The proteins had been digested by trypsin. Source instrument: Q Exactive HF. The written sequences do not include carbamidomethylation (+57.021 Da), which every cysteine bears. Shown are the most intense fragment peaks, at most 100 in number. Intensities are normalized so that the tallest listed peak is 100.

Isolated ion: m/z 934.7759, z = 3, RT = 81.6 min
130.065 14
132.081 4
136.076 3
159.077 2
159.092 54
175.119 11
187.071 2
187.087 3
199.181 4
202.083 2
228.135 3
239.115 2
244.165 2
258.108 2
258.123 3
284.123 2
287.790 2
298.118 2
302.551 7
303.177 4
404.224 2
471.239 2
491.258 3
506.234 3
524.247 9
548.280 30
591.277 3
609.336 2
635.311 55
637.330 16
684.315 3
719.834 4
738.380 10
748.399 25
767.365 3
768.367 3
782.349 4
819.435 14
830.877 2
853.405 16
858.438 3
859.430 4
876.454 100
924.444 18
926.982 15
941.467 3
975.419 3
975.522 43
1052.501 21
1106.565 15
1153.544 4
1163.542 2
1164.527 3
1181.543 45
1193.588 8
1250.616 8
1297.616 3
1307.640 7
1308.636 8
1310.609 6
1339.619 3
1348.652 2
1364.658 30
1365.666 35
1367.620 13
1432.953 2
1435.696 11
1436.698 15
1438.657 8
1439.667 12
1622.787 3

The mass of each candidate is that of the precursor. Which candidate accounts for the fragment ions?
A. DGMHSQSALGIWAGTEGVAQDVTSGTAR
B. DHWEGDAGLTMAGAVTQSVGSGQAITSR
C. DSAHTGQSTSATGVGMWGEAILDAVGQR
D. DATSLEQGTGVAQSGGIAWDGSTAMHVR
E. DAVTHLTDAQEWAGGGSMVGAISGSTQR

E fits best. Matched b and y ions by option: 4 for A, 4 for B, 2 for C, 4 for D and 30 for E.

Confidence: near certain
Annotated peaks: a2 159.077, W immonium 159.092, y1 175.119, b2 187.071, int. GGS 202.083, int. VGA 228.135, int. TH 239.115, int. QE 258.108, int. WA 258.123, y2 303.177, y3 404.224, y4 491.258, b5-H2O 506.234, b5 524.247, y5 548.280, b11 2+ 591.277, a6 609.336, y6 635.311, b6 637.330, b12 2+ 684.315, b13 2+ 719.834, b7 738.380, y7 748.399, y8 819.435, b8 853.405, y9-H2O 858.438, y9-NH3 859.430, y9 876.454, b9 924.444, y10 975.522, b10 1052.501, y11 1106.565, a11 1153.544, b11-H2O 1163.542, b11-NH3 1164.527, b11 1181.543, y12 1193.588, y13 1250.616, y14 1307.640, y26 2+ 1308.636, y15 1364.658, y15 M+1 1365.666, b12 1367.620, y16 1435.696, y16 M+1 1436.698, b13 1438.657, b13 M+1 1439.667